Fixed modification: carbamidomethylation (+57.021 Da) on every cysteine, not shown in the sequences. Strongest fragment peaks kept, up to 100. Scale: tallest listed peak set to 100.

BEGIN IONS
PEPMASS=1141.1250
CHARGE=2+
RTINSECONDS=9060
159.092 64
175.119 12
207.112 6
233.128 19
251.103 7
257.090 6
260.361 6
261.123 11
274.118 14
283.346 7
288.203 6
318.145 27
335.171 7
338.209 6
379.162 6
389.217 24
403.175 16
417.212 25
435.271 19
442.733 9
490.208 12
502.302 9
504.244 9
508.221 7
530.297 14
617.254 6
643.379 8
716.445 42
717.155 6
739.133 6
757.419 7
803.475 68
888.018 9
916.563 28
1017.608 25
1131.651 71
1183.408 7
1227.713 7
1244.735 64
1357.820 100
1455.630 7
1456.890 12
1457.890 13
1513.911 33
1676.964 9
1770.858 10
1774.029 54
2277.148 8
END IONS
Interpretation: FSWSPYGVLLNTISPAIFLR
Reliability: confident
Elemental formula: C111H165N25O27; Explained intensity: 83%; From protein: Alpha-aminoadipic semialdehyde synthase, mitochondrial (aass, A0A8C4F600); Location: 687-706; Observed mass: 2280.235 Da; Order not fixed by the main ion series: F1-S4, P15-I17
Explained peaks: y12 = 1357.820; y10 = 1131.651; y7 = 803.475; Imm-W = 159.092; y11 = 1244.735; y16 = 1774.029; y6 = 716.445; y14 = 1513.911; y8 = 916.563; internal-PYG = 318.145; internal-PYGV = 417.212; y9 = 1017.608; y3 = 435.271; internal-PY-CO = 233.128; b3-H2O = 403.175; internal-SW = 274.118; internal-PYGVL = 530.297; y13 M+1 = 1457.890; b4-H2O = 490.208; y1 = 175.119; y13 = 1456.890; internal-PY = 261.123; y15 = 1676.964; internal-PYGVLL = 643.379; b4 = 508.221; y11-NH3 = 1227.713; a2 = 207.112; y2 = 288.203

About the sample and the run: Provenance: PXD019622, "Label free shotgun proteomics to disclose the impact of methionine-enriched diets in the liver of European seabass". Sample source (organism): Dicentrarchus labrax. Recorded for this sample: material: liver; time: 85 days of feeding. Proteolysis was carried out with trypsin. MS instrument: Q Exactive.